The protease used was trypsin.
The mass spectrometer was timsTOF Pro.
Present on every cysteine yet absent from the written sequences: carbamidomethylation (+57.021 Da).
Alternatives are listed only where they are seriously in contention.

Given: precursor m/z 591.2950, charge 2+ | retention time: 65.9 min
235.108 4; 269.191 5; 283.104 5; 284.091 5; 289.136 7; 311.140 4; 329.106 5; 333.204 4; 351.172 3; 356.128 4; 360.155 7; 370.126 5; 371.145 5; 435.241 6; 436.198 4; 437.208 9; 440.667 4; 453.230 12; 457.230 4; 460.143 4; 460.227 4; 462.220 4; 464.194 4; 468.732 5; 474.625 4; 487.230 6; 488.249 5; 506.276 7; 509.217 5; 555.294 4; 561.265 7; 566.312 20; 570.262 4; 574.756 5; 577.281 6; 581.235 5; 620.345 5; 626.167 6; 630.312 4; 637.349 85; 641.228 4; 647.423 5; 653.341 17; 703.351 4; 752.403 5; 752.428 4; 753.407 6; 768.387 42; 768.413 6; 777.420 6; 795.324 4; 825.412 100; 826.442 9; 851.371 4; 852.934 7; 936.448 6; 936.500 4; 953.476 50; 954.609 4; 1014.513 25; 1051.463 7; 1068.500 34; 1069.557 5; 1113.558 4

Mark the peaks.
y_3 at 453.230, y_4 at 566.312, y_5 at 637.349, y_6 at 768.387, y_7 at 825.412, y_8 at 953.476, y_9 at 1068.500, y_2-NH3 at 289.136, y_3-NH3 at 436.198, y_8-NH3 at 936.448, y_8-NH3++ at 468.732, y_9-NH3 at 1051.463

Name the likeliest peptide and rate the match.
LDQGMALFMR
Confidence: 0.99

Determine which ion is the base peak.
You are looking at y_7 at m/z 825.412, which corresponds to the last 7 residues (GMALFMR), charge 1+.